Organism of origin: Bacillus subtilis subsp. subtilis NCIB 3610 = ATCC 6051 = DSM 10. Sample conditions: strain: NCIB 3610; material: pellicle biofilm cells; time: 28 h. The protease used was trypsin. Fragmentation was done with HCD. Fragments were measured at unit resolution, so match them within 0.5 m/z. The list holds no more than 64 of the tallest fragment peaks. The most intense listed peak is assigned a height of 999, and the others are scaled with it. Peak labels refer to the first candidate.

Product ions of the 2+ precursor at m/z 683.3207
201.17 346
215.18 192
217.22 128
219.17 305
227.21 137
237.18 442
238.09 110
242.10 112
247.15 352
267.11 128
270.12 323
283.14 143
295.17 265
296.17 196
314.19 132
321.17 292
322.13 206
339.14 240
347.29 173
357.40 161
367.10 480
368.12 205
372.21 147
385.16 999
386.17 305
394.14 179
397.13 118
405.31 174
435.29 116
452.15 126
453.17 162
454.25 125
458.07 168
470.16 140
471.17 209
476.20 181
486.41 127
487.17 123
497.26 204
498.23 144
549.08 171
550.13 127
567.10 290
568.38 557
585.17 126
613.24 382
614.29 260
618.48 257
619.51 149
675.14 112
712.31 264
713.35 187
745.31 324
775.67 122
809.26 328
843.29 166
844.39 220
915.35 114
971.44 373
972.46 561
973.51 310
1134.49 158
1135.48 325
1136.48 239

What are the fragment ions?
712.31 -> y_5, 809.26 -> y_6, 405.31 -> y_6++, 972.46 -> y_7, 247.15 -> b_2, 394.14 -> b_3, 915.35 -> b_7, 219.17 -> a_2, 973.51 -> y_7 isotope

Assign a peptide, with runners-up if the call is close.
FVFYPFNEM(ox)R
Assignment confidence: very strong, 98%
Competing matches: n/a